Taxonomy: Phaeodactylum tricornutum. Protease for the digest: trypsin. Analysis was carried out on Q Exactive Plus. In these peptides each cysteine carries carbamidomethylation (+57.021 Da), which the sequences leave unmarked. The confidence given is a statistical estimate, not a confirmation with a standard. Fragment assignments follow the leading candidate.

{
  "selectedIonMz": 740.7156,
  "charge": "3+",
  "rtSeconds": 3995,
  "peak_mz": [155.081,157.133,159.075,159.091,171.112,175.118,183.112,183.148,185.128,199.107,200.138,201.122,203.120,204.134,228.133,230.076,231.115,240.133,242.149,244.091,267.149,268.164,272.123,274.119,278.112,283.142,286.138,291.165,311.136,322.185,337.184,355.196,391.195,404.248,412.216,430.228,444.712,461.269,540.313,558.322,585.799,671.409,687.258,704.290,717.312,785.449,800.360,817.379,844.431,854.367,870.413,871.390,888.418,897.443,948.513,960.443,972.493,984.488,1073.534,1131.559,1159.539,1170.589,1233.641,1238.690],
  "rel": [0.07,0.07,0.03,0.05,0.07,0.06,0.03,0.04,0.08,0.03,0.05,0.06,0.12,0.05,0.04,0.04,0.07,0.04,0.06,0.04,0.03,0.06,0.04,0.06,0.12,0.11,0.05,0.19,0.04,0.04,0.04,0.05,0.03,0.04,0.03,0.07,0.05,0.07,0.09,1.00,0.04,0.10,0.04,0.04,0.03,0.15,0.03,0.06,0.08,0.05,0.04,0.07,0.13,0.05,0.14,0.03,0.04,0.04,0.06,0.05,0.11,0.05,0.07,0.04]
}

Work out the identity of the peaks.
155.081 = internal-GP, 157.133 = a2+, 159.075 = internal-AS, 171.112 = internal-AV, 183.112 = internal-LS-H2O, 185.128 = b2+, 200.138 = internal-NI-CO, 201.122 = internal-LS, 204.134 = y2+, 228.133 = internal-NI, 268.164 = internal-IPG, 272.123 = internal-VGD, 278.112 = internal-YN, 286.138 = internal-GDL, 291.165 = y3+, 355.196 = internal-PGLS, 391.195 = internal-LYN, 404.248 = y4+, 412.216 = internal-PGLSG, 461.269 = y5+, 540.313 = y6-H2O+, 558.322 = y6+, 671.409 = y7+, 785.449 = y8+, 800.360 = b8-NH3+, 817.379 = b8+, 870.413 = b9-H2O+, 871.390 = b9-NH3+, 888.418 = b9+, 948.513 = y9+, 1159.539 = b12+, 1233.641 = y12+

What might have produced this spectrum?
IASNGPYNAVGDLYNIPGLSGK
Certainty: very strong, 99%

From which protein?
Photosystem II extrinsic protein U, chloroplastic (psbU, Q84XB6), residues 95 to 116.

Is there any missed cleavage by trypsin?
The peptide contains none.

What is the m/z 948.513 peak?
Identity of m/z 948.513: y9+ - the last 9 residues (YNIPGLSGK), charge 1+.